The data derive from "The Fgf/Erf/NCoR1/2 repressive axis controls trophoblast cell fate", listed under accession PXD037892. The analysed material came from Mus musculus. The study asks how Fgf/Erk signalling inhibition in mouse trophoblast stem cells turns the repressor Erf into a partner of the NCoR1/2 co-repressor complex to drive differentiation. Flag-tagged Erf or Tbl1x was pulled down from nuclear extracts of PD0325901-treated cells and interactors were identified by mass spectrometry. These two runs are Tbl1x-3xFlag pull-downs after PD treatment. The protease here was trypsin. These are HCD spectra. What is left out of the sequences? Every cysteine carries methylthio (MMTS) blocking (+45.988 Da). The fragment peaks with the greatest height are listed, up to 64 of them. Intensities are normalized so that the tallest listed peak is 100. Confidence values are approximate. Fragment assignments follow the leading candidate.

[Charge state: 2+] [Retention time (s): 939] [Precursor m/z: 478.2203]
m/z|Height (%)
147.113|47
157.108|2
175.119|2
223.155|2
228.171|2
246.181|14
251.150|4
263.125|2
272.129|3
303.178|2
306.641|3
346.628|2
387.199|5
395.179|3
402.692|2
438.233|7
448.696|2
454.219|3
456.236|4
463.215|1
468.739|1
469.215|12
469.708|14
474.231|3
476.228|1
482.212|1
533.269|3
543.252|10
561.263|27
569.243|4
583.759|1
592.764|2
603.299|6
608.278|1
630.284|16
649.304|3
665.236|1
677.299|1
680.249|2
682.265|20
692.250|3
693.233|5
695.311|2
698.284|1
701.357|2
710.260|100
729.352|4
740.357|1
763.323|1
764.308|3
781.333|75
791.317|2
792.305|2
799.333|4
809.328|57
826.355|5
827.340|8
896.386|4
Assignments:
mz,ion
147.113,y1
228.171,y2-H2O
246.181,y2
272.129,b5-H2O²⁺
346.628,b6-H2O²⁺
387.199,b3
395.179,y3
469.215,parent-H2O²⁺
469.708,parent-NH3²⁺
474.231,b4
482.212,y4
533.269,a5
543.252,b5-H2O
561.263,b5
569.243,y5
682.265,a6
692.250,b6-H2O
693.233,b6-NH3
698.284,y6
710.260,b6
781.333,a7
791.317,b7-H2O
792.305,b7-NH3
799.333,y7
809.328,b7
Top candidate: RTESSCVK
Estimated probability: 99%
Modified residues: only the fixed ones; Calculated mass: 954.4263 Da; Precursor error: -0.3 ppm; Explained intensity: 81%; Bonds covered: 7 of 7; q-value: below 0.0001; Organism: Mus musculus; Observed mass: 954.426 Da
Likely interfering peptide: HLENNSHFGSHR (3+, m/z 478.89): y1 175.119, b2 251.150, y5 603.299, b5 608.278, b6 695.311, y6 740.357